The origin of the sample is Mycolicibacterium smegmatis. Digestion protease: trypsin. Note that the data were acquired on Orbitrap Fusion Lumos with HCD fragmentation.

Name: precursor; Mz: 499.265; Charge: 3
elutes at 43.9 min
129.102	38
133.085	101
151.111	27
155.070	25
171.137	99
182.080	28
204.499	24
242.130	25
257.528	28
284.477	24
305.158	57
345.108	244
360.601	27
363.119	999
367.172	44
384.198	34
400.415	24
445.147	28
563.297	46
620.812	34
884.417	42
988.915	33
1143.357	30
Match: AALDKLGDDGFFVK
Match probability: 60%
Other candidates: something unlisted, probability 40%
Fragment ions: 129.102 [y1-H2O], 384.198 [b8-NH3++], 563.297 [y10++], 620.812 [y11++], 884.417 [y8]